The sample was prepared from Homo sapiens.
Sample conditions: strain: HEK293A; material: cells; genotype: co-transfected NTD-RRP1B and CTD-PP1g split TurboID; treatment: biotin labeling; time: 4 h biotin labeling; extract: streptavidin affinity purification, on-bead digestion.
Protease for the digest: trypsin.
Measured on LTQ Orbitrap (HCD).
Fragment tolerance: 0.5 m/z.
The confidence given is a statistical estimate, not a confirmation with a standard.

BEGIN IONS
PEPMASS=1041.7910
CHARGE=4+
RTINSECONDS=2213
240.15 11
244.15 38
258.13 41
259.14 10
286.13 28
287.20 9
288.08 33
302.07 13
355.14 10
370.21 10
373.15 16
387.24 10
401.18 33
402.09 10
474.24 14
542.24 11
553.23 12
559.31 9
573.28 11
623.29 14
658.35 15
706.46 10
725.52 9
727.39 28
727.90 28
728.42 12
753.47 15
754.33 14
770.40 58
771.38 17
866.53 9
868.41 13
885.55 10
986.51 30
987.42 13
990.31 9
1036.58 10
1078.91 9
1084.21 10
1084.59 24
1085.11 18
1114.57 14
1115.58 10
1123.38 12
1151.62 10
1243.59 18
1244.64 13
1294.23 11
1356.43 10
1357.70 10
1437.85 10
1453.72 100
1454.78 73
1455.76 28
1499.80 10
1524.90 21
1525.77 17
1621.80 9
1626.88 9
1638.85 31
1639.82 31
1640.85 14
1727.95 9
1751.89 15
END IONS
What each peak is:
623.29: y5
770.40: y6
885.55: y7
986.51: y8
1114.57: y9
1243.59: y10
1453.72: y12
727.39: y12(2+)
1524.90: y13
1638.85: y14
1751.89: y15
866.53: y24(3+)
286.13: b2
401.18: b3
573.28: b5
1356.43: b26(2+)
288.08: y2-18
753.47: y6-17
868.41: y7-17
1621.80: y14-17
258.13: a2
373.15: a3
658.35: a6
402.09: b3 13C
771.38: y6 13C
987.42: y8 13C
1115.58: y9 13C
1244.64: y10 13C
1639.82: y14 13C
Proposed sequence: VWDDGIIDPADTRLVLGLSFSAALNAPIEKTDFGIFRM - 90%
PTMs: none
Elemental formula: C190H295N47O56S
Theoretical neutral mass: 4163.1402 Da
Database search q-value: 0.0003
Protein's organism: Homo sapiens
Order taken from the database: V1-W2, D4-G5, I6-L14, V15-A23, P27-I28, G34-M38